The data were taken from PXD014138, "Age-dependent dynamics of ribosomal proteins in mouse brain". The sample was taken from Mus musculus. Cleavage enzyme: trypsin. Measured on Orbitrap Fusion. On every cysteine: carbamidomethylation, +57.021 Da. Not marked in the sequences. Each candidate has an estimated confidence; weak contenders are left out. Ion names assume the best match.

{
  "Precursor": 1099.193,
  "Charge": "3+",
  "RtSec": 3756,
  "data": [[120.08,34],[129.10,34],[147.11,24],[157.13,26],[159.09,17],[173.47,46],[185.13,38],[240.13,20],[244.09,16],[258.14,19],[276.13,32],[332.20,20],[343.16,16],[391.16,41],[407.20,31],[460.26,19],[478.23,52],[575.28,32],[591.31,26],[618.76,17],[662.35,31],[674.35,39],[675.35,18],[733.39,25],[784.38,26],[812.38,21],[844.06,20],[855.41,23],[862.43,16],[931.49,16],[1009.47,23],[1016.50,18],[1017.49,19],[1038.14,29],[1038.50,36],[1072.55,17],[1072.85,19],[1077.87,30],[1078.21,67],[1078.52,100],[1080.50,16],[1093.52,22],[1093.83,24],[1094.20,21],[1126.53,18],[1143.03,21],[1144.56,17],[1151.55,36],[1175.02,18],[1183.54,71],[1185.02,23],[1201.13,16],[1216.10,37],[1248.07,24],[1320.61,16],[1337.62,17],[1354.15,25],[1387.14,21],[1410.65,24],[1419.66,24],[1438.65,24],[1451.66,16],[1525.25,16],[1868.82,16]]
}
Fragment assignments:
- y1+, 147.11
- y3+, 407.20
- y4+, 478.23
- y5+, 591.31
- y6+, 662.35
- y7+, 733.39
- y8+, 862.43
- y9+, 1009.47
- y10+, 1080.50
- y12+, 1337.62
- y13+, 1438.65
- y15++, 812.38
- y21++, 1183.54
- b2+, 185.13
- b3+, 332.20
- b4+, 460.26
- b5+, 575.28
- b6+, 674.35
- y1-H2O+, 129.10
- y2-H2O+, 258.14
- y10-CH4SO+, 1016.50
- y21-NH3++, 1175.02
- a2+, 157.13
- precursor-NH3+++, 1093.52
- internal QDV, 343.16
- internal FQD, 391.16
- imm(F), 120.08
- imm(W), 159.09
What it could be:
1) ALFQDVQKPSQDEWGKTQEAM(+15.99)EAALAMEK: 99%
Chemical formula: C142H223N37O49S2 | Intensity explained: 45% | Backbone bonds with an ion: 18 of 28 | Observed mass: 3294.557 Da